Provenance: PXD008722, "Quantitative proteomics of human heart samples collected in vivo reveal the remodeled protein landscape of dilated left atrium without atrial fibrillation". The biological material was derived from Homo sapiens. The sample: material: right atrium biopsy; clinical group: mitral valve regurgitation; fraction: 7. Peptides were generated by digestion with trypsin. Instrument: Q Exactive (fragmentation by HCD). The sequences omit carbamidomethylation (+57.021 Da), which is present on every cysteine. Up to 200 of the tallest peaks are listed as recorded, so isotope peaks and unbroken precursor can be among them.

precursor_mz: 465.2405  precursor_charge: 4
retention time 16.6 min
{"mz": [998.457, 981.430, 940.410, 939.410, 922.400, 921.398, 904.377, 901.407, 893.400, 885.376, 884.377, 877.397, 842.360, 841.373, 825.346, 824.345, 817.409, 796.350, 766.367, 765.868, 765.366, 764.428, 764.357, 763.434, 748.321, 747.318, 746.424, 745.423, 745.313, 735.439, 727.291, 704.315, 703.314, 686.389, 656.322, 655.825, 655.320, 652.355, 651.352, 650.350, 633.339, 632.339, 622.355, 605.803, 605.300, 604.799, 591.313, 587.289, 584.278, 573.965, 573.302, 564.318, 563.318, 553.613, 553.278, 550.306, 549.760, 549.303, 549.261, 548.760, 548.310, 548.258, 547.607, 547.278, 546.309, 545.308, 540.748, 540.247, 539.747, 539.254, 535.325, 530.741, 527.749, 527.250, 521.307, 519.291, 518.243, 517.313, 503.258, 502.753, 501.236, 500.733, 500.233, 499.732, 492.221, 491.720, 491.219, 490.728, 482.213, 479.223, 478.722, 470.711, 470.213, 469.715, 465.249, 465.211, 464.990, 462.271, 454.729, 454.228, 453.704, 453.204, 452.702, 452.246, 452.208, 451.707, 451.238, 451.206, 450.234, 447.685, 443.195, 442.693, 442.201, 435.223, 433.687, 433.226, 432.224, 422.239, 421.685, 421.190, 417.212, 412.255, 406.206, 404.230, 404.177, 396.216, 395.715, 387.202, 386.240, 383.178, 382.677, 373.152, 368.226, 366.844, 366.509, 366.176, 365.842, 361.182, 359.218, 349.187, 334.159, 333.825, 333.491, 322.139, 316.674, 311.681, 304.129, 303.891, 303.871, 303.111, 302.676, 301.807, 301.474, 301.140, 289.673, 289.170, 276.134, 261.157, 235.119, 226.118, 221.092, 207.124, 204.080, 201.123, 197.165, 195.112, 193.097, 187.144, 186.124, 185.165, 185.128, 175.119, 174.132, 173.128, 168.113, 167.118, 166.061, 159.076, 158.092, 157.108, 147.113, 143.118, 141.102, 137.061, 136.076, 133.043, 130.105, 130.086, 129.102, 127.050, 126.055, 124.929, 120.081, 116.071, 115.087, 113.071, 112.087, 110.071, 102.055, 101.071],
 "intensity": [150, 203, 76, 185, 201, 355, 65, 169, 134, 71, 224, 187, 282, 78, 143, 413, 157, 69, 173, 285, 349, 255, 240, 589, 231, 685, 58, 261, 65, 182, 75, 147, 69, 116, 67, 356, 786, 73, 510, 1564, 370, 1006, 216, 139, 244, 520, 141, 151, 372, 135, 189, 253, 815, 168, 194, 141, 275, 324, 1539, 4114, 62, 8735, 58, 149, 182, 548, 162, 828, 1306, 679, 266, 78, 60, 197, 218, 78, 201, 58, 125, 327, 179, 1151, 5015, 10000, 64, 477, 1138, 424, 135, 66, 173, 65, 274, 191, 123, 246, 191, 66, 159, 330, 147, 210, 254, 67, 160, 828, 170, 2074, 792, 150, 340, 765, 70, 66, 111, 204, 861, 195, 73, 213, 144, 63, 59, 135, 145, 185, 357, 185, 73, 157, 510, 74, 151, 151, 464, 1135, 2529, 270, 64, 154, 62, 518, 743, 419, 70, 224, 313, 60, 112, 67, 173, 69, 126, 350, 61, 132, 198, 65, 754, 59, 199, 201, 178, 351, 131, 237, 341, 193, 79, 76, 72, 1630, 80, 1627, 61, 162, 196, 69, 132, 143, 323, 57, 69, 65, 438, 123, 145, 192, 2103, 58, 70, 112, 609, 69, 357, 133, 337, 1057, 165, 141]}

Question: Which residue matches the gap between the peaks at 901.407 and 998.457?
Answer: Difference 97.050, in line with proline (P) (residue mass 97.053).

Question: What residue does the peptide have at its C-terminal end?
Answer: Arginine, i.e. R.

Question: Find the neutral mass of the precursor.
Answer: M = (m/z − 1.00728) × 4 = 1856.933 Da.

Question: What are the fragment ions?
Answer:
ion	m/z
y1 +R	175.119
y3 +GE	361.182
y6^2+ +CSR	382.677
y7 +H	901.407
y7^2+	451.206
y7^3+	301.140
y8 +P	998.457
y8^2+	499.732
y8^3+	333.491
y9^2+ +P	548.258
y9^3+	365.842
y10^2+ +L	604.799
y11^2+ +T	655.320
y13^2+ +GY	765.366
y14^3+ +K	553.278
b2 +SI	201.123
b4 +KG	386.240
b5 +Y	549.303
b6 +T	650.350
b7 +L	763.434
y1-H2O	157.108
y1-NH3	158.092
y5-NH3	587.289
y6-NH3	747.318
y7-NH3	884.377
y7-H2O^2+	442.201
y7-NH3^2+	442.693
y8-NH3	981.430
y8-H2O^2+	490.728
y8-NH3^2+	491.219
y9-H2O^2+	539.254
y9-NH3^2+	539.747
b4-H2O	368.226
b6-H2O	632.339
b6-H2O^2+	316.674
b7-H2O	745.423
a2	173.128
a5	521.307
a6	622.355
a7	735.439
internal-PP-CO	167.118
internal-KG	186.124
internal-GY-CO	193.097
internal-PP	195.112
internal-PH-CO	207.124
internal-GY	221.092
internal-PH	235.119
internal-GYT-H2O	304.129
internal-GYT	322.139
internal-KGY	349.187
internal-GYTL	435.223
internal-KGYT	450.234
internal-IKGY	462.271
immonium E	102.055
immonium H	110.071
immonium R-NH3	112.087
immonium C(cam)	133.043
immonium Y	136.076
a2 13C	174.132
y7^3+ 13C	301.474
y7^3+ 13C2	301.807
y8^3+ 13C	333.825
y8^3+ 13C2	334.159
y9^3+ 13C	366.176
y9^3+ 13C2	366.509
y9^3+ 13C3	366.844
y6^2+ 13C	383.178
y7-NH3^2+ 13C	443.195
internal-KGYT 13C	451.238
y7^2+ 13C	451.707
y7^2+ 13C2	452.208
y8-NH3^2+ 13C	491.720
y8-NH3^2+ 13C2	492.221
y8^2+ 13C	500.233
y8^2+ 13C2	500.733
y8^2+ 13C3	501.236
y9-NH3^2+ 13C	540.247
y9-NH3^2+ 13C2	540.748
y9^2+ 13C	548.760
y9^2+ 13C2	549.261
y9^2+ 13C3	549.760
b5 13C	550.306
y14^3+ 13C	553.613
y10^2+ 13C	605.300
y10^2+ 13C2	605.803
b6-H2O 13C	633.339
b6 13C	651.352
b6 13C2	652.355
y11^2+ 13C	655.825
y11^2+ 13C2	656.322
b7-H2O 13C	746.424
y6-NH3 13C	748.321
y13^2+ 13C	765.868
y13^2+ 13C2	766.367
y7-NH3 13C	885.376

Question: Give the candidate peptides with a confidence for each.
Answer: SIKGYTLPPHCSRGER, probability 0.99